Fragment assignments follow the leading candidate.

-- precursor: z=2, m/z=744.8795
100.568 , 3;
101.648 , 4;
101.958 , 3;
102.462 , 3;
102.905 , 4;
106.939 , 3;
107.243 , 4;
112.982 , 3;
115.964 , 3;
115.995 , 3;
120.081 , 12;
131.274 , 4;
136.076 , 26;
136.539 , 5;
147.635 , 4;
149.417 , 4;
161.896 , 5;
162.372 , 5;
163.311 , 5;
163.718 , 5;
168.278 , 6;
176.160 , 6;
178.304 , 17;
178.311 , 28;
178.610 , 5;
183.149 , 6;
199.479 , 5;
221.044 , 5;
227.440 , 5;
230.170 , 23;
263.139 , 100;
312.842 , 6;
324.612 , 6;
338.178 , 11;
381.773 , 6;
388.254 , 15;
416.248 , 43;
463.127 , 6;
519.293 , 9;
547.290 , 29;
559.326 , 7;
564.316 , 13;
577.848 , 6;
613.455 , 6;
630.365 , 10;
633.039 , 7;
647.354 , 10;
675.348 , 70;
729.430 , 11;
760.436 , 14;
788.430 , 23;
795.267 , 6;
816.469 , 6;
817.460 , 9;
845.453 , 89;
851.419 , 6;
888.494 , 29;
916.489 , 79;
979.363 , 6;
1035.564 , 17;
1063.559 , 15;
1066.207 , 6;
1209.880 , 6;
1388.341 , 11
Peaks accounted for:
mz,ion
263.139,y2 +PF
416.248,b1 +[TMT6plex]-W
547.290,b2 +M
675.348,b3 +Q
788.430,b4 +L
845.453,b5 +G
916.489,b6 +A
1063.559,b7 +F
388.254,a1
519.293,a2
647.354,a3
760.436,a4
817.460,a5
888.494,a6
1035.564,a7
120.081,Imm-F
136.076,Imm-Y
230.170,whole tag
Peptide call: [TMT6plex]-WMQLGAFYPF [very strong]
Theoretical neutral mass: 1487.7474 Da
Precursor mass error: -2.0 ppm
Matched intensity: 68%
Bond coverage: 8 of 9
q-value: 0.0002
Observed mass: 1487.744 Da
Termini: one end was not made by the enzyme

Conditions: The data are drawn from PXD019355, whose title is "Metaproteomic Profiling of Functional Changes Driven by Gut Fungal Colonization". Sample organism: Mus musculus. Jejunal tissue lysed by bead-beating, trypsin digested, TMT 6-plex labelled, C18 nanoLC 120 min gradient, Orbitrap Fusion Lumos with MS2 and MS3 (SPS) acquisition. Conditions of this sample: material: jejunal tissue. Proteolysis: trypsin. Precursors were fragmented using HCD; instrument: Orbitrap Fusion Lumos.